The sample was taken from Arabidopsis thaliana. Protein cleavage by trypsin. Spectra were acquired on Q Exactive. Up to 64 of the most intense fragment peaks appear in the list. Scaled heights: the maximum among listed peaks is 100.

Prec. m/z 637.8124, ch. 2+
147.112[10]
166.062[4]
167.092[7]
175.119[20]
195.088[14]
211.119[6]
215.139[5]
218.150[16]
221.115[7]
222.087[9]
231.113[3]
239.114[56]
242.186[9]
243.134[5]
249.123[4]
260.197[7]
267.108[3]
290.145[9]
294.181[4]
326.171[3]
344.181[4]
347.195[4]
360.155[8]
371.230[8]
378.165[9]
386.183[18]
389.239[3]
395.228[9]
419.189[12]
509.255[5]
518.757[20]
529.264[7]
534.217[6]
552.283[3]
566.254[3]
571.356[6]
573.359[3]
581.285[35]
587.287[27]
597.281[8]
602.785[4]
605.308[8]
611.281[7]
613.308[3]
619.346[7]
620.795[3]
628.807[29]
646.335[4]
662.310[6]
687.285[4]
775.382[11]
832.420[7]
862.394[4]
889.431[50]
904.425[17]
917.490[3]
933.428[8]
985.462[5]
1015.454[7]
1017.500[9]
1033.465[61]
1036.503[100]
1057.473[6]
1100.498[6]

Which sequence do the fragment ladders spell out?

Charge 2+ and m/z 637.8124 put the neutral mass of the precursor at 1273.610 Da.

y series, read from the C-terminus, beginning at water plus a proton (19.018):
y1 175.119: +156.101 = R
y2 290.145: +115.026 = D
y3 419.189: +129.044 = E
y4 534.217: +115.028 = D
y5 662.310: +128.093 = K
y6 775.382: +113.072 = L/I
y7 832.420: +57.038 = G
y8 889.431: +57.011 = G
y9 1036.503: +147.072 = F
Subtracting the last y ion from MH+: 238.11 = a gap that fits H + T (order open)

b ladder (N-terminus first), start = proton (1.007):
b2 239.114: +238.107 = a gap that fits H + T (order open)
b3 386.183: +147.069 = F
b ion 613.308: +227.125 = a gap that fits A + R, or L/I + N, or Q + V (order open)
b ion 985.462: +372.154 = a gap consistent with W + W
b ion 1100.498: +115.036 = D
Remaining mass between the last b ion and MH+ - H2O: 156.11 = R

These steps get as far as <238.107>FGGLKDEDR, leaving the gaps open. Each L may be isoleucine.

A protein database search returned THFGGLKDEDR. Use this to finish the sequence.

Gap 238.107 -> TH (238.107)
Calculated mass 1273.605 Da; observed 1273.610 Da.

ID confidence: very strong
Annotation:
* 1036.503 = y9
* 239.114 = b2
* 889.431 = y8
* 628.807 = prec-H2O(2+)
* 587.287 = y10(2+)
* 518.757 = y9(2+)
* 175.119 = y1
* 386.183 = b3
* 419.189 = y3
* 775.382 = y6
* 290.145 = y2
* 832.420 = y7
* 1100.498 = b10
* 534.217 = y4
* 211.119 = a2
* 662.310 = y5
* 985.462 = b9
* 613.308 = b6
Probable co-eluting peptide: LKEEEEVAEAK (2+, m/z 637.83): y1 147.112, y2 218.150, b2 242.186, y3 347.195, b3 371.230, y6 646.335, y8 904.425, y9 1033.465